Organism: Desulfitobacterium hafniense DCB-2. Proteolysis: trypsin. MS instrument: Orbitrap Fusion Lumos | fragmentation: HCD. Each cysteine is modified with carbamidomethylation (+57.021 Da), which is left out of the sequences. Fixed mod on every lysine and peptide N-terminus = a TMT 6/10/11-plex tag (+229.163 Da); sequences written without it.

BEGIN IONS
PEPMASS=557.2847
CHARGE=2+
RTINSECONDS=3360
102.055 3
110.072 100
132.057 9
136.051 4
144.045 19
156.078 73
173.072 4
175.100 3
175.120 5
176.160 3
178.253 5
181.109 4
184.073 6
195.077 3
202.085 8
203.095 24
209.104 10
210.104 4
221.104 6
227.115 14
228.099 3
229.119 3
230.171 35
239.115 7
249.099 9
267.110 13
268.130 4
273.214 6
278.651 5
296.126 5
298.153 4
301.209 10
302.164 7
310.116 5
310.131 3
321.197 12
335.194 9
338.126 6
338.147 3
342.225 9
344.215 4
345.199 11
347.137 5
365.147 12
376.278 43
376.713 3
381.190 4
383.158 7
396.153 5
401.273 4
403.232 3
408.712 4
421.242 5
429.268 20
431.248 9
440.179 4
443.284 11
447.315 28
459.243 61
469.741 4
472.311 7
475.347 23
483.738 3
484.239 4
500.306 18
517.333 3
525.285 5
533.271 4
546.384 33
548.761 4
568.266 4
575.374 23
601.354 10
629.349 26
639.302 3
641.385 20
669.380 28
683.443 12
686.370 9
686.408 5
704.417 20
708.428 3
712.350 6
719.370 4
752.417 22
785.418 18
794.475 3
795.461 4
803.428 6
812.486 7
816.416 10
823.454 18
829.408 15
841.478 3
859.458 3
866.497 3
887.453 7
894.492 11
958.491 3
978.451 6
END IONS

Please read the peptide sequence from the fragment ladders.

The precursor sits at m/z 557.2847 with charge 2+, so the neutral mass is 1112.555 Da.

y series, reading in from the C-terminus, initial value water plus a proton (19.018):
y1 156.078: +137.060 = H
y2 227.115: +71.037 = A
y3 298.153: +71.038 = A
Spacing between the final y ion and MH+: 815.41 = an open gap

The b-ion series, read from the N-terminus, with a start of 1.007 (one proton):
b1 345.199: +344.192 = D with the terminal +229.16
b2 459.243: +114.044 = N
b4 669.380: +210.137 = maybe L/I + P; order not shown
b5 816.416: +147.036 = M(+15.99)
b6 887.453: +71.037 = A
b7 958.491: +71.038 = A
From the final b ion to the whole peptide (MH+ minus water): 137.06 = H

Putting the steps together: DN[210.137]M[Oxidation]AAH. This is not a full sequence.

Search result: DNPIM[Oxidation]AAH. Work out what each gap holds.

PI weighs 210.137, for the gap of 210.137.
Peptide mass: 1112.549 Da (calculated).

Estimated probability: 0.99
Fragment assignments: y1 = 156.078; y2 = 227.115; y3 = 298.153; b1 = 345.199; b2 = 459.243; b4 = 669.380; b5 = 816.416; b6 = 887.453; b7 = 958.491; y2-H2O = 209.104; y4-CH4SO = 381.190; b5-CH4SO = 752.417; b6-CH4SO = 823.454; b7-CH4SO = 894.492; a2 = 431.248; a4 = 641.385; a6 = 859.458; prec-CH4SO++ = 525.285; imm(H) = 110.072; cleaved tag = 230.171